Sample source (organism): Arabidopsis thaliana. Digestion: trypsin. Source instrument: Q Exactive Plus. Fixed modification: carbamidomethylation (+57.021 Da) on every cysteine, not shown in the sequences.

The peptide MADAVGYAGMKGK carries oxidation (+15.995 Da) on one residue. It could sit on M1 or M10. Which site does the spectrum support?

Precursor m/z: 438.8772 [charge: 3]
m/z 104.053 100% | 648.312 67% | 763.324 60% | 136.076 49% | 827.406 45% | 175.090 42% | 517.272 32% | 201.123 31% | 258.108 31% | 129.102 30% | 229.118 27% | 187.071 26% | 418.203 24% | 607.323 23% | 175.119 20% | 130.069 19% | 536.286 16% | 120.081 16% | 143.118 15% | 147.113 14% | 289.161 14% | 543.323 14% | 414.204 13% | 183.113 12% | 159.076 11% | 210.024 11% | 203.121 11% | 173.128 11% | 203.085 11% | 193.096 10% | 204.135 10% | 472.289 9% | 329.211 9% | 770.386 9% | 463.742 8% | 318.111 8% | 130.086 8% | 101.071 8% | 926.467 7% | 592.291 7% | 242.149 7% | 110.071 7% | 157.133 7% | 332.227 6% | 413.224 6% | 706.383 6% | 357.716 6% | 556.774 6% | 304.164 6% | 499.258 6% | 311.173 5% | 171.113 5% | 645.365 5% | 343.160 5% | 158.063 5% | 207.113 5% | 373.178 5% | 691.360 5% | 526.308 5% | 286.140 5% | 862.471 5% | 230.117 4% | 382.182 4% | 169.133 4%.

The modification sits at M10, so the peptide is MADAVGYAGM(+15.99)KGK. Take y_5+ at 536.286, y_6+ at 607.323 and y_8+ at 827.406: this evidence fits M10 and not M1.

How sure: very high, 99%
Identified fragments:
ion	m/z
M immonium	104.053
y_1-H2O+	129.102
y_1-NH3+	130.086
Y immonium	136.076
y_1+	147.113
a_2+	175.090
b_2+	203.085
y_2+	204.135
int. ADA	258.108
int. DAV	286.140
y_6++	304.164
b_3+	318.111
y_3+	332.227
int. DAVG	343.160
y_8++	414.204
y_9++	463.742
y_5-CH4SO+	472.289
y_10++	499.258
y_5+	536.286
y_6-CH4SO+	543.323
y_11++	556.774
y_12++	592.291
y_6+	607.323
y_7-CH4SO+	706.383
y_7+	770.386
y_8+	827.406
y_9-CH4SO+	862.471
y_9+	926.467